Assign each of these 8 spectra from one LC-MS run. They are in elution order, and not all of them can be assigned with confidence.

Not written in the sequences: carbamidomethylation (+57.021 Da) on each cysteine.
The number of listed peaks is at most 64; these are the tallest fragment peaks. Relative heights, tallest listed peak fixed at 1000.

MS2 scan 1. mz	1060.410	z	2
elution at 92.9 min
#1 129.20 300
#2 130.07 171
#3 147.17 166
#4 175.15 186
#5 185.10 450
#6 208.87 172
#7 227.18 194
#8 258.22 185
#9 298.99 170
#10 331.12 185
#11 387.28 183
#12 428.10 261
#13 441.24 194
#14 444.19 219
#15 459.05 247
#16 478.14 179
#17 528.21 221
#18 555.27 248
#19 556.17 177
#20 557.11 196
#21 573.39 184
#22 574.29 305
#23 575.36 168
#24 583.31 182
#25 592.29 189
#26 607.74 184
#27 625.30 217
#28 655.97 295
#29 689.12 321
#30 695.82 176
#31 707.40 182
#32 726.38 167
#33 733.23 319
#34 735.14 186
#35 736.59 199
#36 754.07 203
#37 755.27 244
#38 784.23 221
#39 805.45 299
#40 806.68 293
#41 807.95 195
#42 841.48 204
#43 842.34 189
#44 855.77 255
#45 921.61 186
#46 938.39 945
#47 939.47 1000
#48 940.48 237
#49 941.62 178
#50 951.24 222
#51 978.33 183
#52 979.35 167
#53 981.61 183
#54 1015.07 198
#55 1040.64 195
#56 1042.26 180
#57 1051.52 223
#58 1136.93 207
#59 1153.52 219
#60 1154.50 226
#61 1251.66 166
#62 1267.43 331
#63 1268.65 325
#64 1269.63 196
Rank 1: EY(ph)SDNYNNTPSFESSER picked at isotope +1
Assignment confidence: 60%
Other contenders: EYS(ph)DNYNNTPSFESSER picked at isotope +1 [30%]
Taxon: Saccharomyces cerevisiae
Marked peaks, taking the likeliest candidate: 175.15 is y1; 478.14 is y4; 557.11 is b4-H2O; 689.12 is b5; 754.07 is y6; 841.48 is y7; 938.39 is y8; 1153.52 is y10; 1267.43 is y11

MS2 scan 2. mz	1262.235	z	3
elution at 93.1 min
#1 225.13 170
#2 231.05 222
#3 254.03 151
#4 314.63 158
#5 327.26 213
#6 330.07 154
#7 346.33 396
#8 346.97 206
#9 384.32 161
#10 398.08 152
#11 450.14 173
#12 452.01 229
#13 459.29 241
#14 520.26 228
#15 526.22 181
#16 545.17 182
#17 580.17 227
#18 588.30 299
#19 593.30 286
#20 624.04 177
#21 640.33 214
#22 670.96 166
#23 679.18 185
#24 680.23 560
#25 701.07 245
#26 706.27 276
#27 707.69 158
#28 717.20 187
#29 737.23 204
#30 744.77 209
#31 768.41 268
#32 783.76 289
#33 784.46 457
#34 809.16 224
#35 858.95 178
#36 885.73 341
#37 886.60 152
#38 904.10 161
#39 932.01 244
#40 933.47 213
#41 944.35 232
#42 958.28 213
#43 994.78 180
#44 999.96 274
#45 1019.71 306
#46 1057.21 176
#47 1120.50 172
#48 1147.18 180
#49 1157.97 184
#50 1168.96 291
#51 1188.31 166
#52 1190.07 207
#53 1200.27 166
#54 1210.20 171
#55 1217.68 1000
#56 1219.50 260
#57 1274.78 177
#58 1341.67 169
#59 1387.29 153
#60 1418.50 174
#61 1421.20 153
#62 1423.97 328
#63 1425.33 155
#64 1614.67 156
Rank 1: TETTPDNVGQDIPVNAHSVHEECSS(ph)NTPVEINGR picked at isotope +1
Assignment confidence: 20%
Other contenders: TETT(ph)PDNVGQDIPVNAHSVHEECSSNTPVEINGR picked at isotope +1 [15%]; TETTPDNVGQDIPVNAHSVHEECS(ph)SNTPVEINGR picked at isotope +1 [10%]; TETTPDNVGQDIPVNAHSVHEECSSNT(ph)PVEINGR picked at isotope +1 [10%]; another sequence or form [45%]
Marked peaks, taking the likeliest candidate: 231.05 is b2; 346.33 is y3; 459.29 is y4; 588.30 is y5; 784.46 is y7; 885.73 is y8; 886.60 is y8 M+1; 1057.21 is b20^2+; 1147.18 is b31^3+

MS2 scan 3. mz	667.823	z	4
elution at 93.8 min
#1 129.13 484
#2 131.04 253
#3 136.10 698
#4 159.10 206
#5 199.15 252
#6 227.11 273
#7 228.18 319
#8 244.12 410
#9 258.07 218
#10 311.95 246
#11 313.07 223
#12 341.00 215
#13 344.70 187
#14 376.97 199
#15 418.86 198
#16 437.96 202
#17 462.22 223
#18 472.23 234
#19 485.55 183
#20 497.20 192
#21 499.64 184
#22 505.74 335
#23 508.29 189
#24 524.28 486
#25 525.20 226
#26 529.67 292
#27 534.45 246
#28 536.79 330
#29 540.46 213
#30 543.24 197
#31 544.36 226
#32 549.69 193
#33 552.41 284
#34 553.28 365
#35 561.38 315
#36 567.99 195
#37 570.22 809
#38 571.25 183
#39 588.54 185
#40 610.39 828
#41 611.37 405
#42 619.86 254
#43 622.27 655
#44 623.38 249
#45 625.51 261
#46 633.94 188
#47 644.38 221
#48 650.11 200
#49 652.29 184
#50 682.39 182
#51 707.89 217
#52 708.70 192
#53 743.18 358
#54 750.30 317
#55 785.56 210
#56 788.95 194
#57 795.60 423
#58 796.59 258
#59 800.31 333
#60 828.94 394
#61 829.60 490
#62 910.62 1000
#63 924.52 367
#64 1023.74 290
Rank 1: SAAT(ph)PNPEYGDAFQDVEGKPLRPK picked at isotope +1
Assignment confidence: 90%
Other contenders: S(ph)AATPNPEYGDAFQDVEGKPLRPK picked at isotope +1 [10%]
Calculated mass: 2666.2378 Da | Backbone bonds with an ion: 13 of 23 | Taxon: Saccharomyces cerevisiae
Marked peaks, taking the likeliest candidate: 129.13 is y1-H2O; 131.04 is a2; 136.10 is Y immonium; 159.10 is b2; 227.11 is y2-NH3; 244.12 is y2; 472.23 is y12^3+; 508.29 is b5; 524.28 is b6-H3PO4; 525.20 is b6-H3PO4 M+1; 553.28 is y15^3+; 610.39 is y5; 611.37 is y5 M+1; 622.27 is b6; 623.38 is b6 M+1; 633.94 is y11^2+; 652.29 is b13-H3PO4^2+; 707.89 is y12^2+; 743.18 is y13^2+; 750.30 is b8-H3PO4; 795.60 is y7; 796.59 is y7 M+1; 800.31 is y14^2+; 828.94 is y15^2+; 910.62 is y16^2+; 924.52 is y8; 1023.74 is y9 or y18^2+

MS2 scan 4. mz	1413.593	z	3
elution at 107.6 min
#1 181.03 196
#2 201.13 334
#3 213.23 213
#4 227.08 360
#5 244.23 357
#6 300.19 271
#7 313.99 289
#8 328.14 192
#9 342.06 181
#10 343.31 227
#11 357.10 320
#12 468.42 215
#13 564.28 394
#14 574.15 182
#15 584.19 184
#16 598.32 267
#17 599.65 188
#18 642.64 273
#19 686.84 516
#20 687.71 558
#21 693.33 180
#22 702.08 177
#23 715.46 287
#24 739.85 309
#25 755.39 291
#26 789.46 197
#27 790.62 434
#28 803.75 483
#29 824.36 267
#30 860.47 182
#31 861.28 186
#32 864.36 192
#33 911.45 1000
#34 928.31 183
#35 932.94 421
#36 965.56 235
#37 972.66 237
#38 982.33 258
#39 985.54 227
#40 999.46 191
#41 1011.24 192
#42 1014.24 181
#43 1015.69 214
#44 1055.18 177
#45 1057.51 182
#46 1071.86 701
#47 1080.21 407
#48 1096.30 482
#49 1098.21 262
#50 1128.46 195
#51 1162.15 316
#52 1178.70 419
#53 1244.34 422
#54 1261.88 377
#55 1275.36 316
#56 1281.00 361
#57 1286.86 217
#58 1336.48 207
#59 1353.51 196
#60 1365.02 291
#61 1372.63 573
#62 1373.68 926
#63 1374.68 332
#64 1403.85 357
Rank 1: AEVVDKLDEEESEDSYEQDY(ph)ADPEPGNDEGSNENIVK picked at isotope +1
Assignment confidence: 35%
Other contenders: AEVVDKLDEEES(ph)EDSYEQDYADPEPGNDEGSNENIVK picked at isotope +1 [20%]; AEVVDKLDEEESEDSY(ph)EQDYADPEPGNDEGSNENIVK picked at isotope +1 [20%]; AEVVDKLDEEESEDS(ph)YEQDYADPEPGNDEGSNENIVK picked at isotope +1 [15%]
Taxon: Saccharomyces cerevisiae
Marked peaks, taking the likeliest candidate: 201.13 is b2; 300.19 is b3; 686.84 is y13^2+; 755.39 is b7; 860.47 is y8; 999.46 is b9; 1014.24 is y18^2+; 1071.86 is y19^2+; 1128.46 is b10; 1275.36 is y12; 1372.63 is y13

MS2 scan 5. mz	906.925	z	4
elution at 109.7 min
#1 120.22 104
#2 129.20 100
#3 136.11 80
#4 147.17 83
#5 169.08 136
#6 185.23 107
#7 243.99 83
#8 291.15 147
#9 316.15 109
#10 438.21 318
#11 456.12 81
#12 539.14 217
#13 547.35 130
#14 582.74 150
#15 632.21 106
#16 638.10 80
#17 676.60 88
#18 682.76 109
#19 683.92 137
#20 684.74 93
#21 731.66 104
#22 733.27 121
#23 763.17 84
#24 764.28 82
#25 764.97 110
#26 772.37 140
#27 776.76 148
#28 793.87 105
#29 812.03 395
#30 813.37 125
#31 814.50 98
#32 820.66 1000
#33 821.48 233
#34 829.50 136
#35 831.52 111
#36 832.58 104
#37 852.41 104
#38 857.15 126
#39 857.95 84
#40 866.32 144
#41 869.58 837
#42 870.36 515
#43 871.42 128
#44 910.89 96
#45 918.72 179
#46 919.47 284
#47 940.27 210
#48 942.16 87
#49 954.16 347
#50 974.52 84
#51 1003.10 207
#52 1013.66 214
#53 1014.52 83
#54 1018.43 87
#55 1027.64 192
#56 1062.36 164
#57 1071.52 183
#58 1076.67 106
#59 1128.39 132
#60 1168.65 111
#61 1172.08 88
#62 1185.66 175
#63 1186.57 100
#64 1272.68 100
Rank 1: RSN(deam)GQS(ph)LSPVRSDSADVPAFSNSNGFNNVTFGSK
Assignment confidence: 85%
Other contenders: another sequence or form [15%]
Calculated mass: 3623.6278 Da | Backbone bonds with an ion: 11 of 33 | Taxon: Saccharomyces cerevisiae
Marked peaks: 120.22 is F immonium; 129.20 is a1 or y1-H2O; 147.17 is y1; 243.99 is b2; 291.15 is y3; 438.21 is y4; 456.12 is b8^2+ or b9-H3PO4^2+; 539.14 is y5; 632.21 is b11^2+; 733.27 is b13^2+; 776.76 is b14^2+; 813.37 is b8-H3PO4; 820.66 is b16-H3PO4^2+; 866.32 is y8; 869.58 is b16^2+; 954.16 is b19-H3PO4^2+; 1013.66 is y9; 1014.52 is y9 M+1; 1071.52 is b21-H3PO4^2+ or y21-H2O^2+; 1168.65 is b22-H2O^2+; 1172.08 is b23-H3PO4^2+

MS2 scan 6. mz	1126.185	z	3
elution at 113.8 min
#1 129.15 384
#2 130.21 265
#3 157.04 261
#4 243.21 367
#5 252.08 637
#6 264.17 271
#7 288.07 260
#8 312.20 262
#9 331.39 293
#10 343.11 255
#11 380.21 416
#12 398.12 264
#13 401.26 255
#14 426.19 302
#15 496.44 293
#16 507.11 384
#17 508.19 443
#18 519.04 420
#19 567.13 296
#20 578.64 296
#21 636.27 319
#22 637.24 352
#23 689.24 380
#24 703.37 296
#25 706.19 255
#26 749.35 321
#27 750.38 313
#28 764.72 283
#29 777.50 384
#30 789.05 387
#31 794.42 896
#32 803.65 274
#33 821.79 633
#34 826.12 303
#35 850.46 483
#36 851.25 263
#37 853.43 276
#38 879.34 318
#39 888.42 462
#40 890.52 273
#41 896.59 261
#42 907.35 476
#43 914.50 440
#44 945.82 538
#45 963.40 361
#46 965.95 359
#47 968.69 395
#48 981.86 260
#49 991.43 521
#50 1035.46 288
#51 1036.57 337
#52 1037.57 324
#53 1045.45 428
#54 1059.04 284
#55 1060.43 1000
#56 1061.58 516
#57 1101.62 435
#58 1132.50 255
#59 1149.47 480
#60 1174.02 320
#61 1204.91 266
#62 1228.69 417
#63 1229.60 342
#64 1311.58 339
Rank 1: NHQQQSAIELSEASENAET(ph)PAPLTLENMDK picked at isotope +1
Assignment confidence: 65%
Other contenders: NHQQQSAIELS(ph)EASENAETPAPLTLENMDK picked at isotope +1 [15%]; NHQQQSAIELSEAS(ph)ENAETPAPLTLENMDK picked at isotope +1 [15%]
Taxon: Saccharomyces cerevisiae
Marked peaks, taking the likeliest candidate: 129.15 is y1-H2O; 252.08 is b2; 380.21 is b3; 398.12 is b7^2+; 507.11 is y4; 508.19 is b4; 519.04 is b9^2+; 636.27 is y5 or b5; 706.19 is b6-NH3; 749.35 is y6; 794.42 is b7; 850.46 is y7; 853.43 is y15-H2O^2+; 890.52 is b8-NH3; 907.35 is b8; 963.40 is y8; 1036.57 is b9; 1060.43 is y9; 1061.58 is y9 M+1; 1132.50 is b10-NH3; 1149.47 is b10; 1228.69 is y11; 1229.60 is y11 M+1; 1311.58 is y12-H3PO4

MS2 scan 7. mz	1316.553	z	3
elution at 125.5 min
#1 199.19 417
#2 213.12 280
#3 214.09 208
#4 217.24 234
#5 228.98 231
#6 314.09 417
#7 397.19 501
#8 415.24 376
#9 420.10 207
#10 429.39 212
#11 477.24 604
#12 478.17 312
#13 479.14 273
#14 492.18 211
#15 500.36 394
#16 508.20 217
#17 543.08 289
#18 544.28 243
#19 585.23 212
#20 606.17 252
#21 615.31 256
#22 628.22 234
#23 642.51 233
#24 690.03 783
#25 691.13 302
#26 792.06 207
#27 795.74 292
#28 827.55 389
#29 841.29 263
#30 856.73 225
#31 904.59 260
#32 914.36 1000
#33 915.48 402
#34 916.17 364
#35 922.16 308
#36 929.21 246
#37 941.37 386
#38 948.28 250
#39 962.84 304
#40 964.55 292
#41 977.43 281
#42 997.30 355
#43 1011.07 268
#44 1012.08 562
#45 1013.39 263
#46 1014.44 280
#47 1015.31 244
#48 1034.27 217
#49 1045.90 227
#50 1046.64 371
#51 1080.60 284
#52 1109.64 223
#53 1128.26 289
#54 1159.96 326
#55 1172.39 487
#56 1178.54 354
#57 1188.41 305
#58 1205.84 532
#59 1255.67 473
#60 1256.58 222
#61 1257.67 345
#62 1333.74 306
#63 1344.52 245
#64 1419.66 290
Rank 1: LLPDTT(ph)LNYGSDEES(ph)DNGEFNGYGNAVSHNVNTSR picked at isotope +1
Assignment confidence: 20%
Other contenders: LLPDT(ph)TLNYGSDEES(ph)DNGEFNGYGNAVSHNVNTSR picked at isotope +1 [15%]; LLPDTTLNYGS(ph)DEES(ph)DNGEFNGYGNAVSHNVNTSR picked at isotope +1 [15%]; another sequence or form [50%]
Marked peaks, taking the likeliest candidate: 199.19 is a2; 477.24 is y4; 543.08 is y10^2+; 628.22 is y12^2+ or b11^2+; 795.74 is y15^2+; 827.55 is y7; 914.36 is y8; 915.48 is y8 M+1; 948.28 is b8; 1159.96 is y21^2+; 1255.67 is y12 or b11

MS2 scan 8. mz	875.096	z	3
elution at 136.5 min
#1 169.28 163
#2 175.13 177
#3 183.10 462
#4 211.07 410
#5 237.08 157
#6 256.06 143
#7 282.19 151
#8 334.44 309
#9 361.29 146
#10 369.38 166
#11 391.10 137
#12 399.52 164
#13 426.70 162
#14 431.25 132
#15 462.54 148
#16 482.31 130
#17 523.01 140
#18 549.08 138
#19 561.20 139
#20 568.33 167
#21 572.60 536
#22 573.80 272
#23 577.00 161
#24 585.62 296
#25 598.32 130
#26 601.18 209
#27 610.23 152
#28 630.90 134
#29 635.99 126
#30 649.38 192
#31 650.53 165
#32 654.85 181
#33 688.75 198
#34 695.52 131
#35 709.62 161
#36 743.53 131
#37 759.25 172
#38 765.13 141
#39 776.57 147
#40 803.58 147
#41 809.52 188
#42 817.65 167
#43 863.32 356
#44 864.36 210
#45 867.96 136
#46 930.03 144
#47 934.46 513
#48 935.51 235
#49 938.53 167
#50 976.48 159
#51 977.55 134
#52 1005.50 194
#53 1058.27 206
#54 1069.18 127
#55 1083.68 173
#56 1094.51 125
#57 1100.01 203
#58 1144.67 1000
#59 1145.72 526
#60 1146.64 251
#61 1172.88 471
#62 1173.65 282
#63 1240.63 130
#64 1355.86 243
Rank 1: TYS(ph)FSSSVSGNAPLPLASQSSLVSR picked at isotope +1
Assignment confidence: 30%
Other contenders: T(ph)YSFSSSVSGNAPLPLASQSSLVSR picked at isotope +1 [20%]; TYSFS(ph)SSVSGNAPLPLASQSSLVSR picked at isotope +1 [15%]; TYSFSS(ph)SVSGNAPLPLASQSSLVSR picked at isotope +1 [10%]; another sequence or form [25%]
Marked peaks, taking the likeliest candidate: 175.13 is y1; 237.08 is a2; 361.29 is y3; 561.20 is y5 or b4-H2O; 568.33 is b5-H3PO4; 776.57 is y7; 863.32 is y8; 864.36 is y8 M+1; 934.46 is y9; 1144.67 is y11; 1145.72 is y11 M+1

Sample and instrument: The sample material stems from Saccharomyces cerevisiae. Proteins were digested with trypsin. Acquired on Orbitrap Fusion Lumos. MS2 resolution: low (0.5 m/z tolerance).